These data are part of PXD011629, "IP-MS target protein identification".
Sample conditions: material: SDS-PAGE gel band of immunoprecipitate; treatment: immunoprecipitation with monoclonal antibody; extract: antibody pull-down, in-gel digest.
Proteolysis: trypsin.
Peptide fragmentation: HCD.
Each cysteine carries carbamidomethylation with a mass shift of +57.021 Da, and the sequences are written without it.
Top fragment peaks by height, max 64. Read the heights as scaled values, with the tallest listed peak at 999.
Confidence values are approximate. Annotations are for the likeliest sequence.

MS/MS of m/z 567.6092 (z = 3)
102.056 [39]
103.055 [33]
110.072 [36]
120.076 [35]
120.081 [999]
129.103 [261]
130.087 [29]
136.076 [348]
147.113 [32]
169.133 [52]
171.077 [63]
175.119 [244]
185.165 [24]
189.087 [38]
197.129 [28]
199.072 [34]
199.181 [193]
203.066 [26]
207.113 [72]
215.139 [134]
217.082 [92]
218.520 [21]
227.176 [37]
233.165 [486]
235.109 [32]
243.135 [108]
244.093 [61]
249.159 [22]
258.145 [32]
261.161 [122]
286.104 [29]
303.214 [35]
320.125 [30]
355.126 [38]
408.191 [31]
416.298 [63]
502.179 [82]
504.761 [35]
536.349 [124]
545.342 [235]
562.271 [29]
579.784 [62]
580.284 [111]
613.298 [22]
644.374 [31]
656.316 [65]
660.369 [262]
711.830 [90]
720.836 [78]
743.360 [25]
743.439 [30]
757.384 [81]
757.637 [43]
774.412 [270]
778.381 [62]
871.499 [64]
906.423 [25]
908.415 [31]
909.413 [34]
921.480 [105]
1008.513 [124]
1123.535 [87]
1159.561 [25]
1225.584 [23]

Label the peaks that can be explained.
ion	m/z
imm. E	102.06
imm. F	120.08
internal ST-H2O	171.08
y(1)	175.12
internal ST	189.09
internal ES-H2O	199.07
internal DS	203.07
internal SF-CO	207.11
internal LE-CO	215.14
internal ES	217.08
a(2)	233.17
internal SF	235.11
internal LE	243.14
b(2)	261.16
y(2)	303.21
y(3)	416.30
y(8)²⁺	504.76
y(4)	545.34
y(9)²⁺	562.27
y(11)²⁺	656.32
y(5)	660.37
y(12)-H2O²⁺	711.83
y(12)²⁺	720.84
y(6)-NH3	757.38
y(6)	774.41
y(7)	921.48
y(8)	1008.51
y(9)	1123.54

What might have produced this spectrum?
FLESTDSFNN(+0.98)ELKR (0.98)